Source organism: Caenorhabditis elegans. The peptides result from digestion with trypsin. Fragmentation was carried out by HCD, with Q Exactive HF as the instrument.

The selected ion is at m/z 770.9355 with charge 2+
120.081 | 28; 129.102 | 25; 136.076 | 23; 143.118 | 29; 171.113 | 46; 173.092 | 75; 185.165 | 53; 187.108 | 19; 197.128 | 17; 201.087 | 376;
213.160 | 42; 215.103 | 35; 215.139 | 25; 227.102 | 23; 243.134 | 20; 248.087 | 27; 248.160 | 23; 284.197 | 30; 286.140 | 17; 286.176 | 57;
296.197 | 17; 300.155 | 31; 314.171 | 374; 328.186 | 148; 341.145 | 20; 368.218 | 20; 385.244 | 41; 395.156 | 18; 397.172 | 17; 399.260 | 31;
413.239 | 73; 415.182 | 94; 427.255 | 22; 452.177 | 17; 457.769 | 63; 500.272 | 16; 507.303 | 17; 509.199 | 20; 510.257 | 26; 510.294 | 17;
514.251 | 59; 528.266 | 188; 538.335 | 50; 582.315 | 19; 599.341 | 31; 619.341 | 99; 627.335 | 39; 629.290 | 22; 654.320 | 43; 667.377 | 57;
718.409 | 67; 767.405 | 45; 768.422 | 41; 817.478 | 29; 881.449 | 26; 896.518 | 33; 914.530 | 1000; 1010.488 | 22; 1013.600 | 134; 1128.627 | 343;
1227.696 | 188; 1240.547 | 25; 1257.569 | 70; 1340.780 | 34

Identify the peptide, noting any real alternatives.
AEIVDVPVVK(+114.04)ETK
Confidence: very strong, 98%
Other possibilities: none found

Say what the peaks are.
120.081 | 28 unassigned; 129.102 | 25 y1-H2O; 136.076 | 23 unassigned; 143.118 | 29 unassigned; 171.113 | 46 unassigned; 173.092 | 75 a2; 185.165 | 53 int(IV-CO); 187.108 | 19 int(VD-CO); 197.128 | 17 int(VP); 201.087 | 376 b2;
213.160 | 42 int(IV); 215.103 | 35 int(VD); 215.139 | 25 int(EI-CO); 227.102 | 23 unassigned; 243.134 | 20 int(EI); 248.087 | 27 unassigned; 248.160 | 23 y2; 284.197 | 30 unassigned; 286.140 | 17 unassigned; 286.176 | 57 a3;
296.197 | 17 int(VPV); 300.155 | 31 unassigned; 314.171 | 374 b3; 328.186 | 148 int(IVD); 341.145 | 20 unassigned; 368.218 | 20 unassigned; 385.244 | 41 a4; 395.156 | 18 unassigned; 397.172 | 17 unassigned; 399.260 | 31 unassigned;
413.239 | 73 b4; 415.182 | 94 unassigned; 427.255 | 22 int(IVDV); 452.177 | 17 unassigned; 457.769 | 63 y7²⁺; 500.272 | 16 a5; 507.303 | 17 y8²⁺; 509.199 | 20 unassigned; 510.257 | 26 b5-H2O; 510.294 | 17 unassigned;
514.251 | 59 unassigned; 528.266 | 188 b5; 538.335 | 50 int(PVVK(+114.04)); 582.315 | 19 unassigned; 599.341 | 31 a6; 619.341 | 99 y4; 627.335 | 39 b6; 629.290 | 22 unassigned; 654.320 | 43 unassigned; 667.377 | 57 int(PVVK(+114.04)E);
718.409 | 67 y5; 767.405 | 45 unassigned; 768.422 | 41 int(PVVK(+114.04)ET); 817.478 | 29 y6; 881.449 | 26 unassigned; 896.518 | 33 y7-H2O; 914.530 | 1000 y7; 1010.488 | 22 unassigned; 1013.600 | 134 y8; 1128.627 | 343 y9;
1227.696 | 188 y10; 1240.547 | 25 unassigned; 1257.569 | 70 unassigned; 1340.780 | 34 y11

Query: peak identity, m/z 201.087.
Identity of m/z 201.087: b2 - the first 2 residues (AE), charge 1+.

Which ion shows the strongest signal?
Assignment for m/z 914.530: y7, i.e. the last 7 residues (PVVKETK), charge 1+.

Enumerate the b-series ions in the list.
b2, b3, b4, b5 and b6.

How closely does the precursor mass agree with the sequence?
The m/z should be 770.9327 in theory, so the error is +3.6 ppm.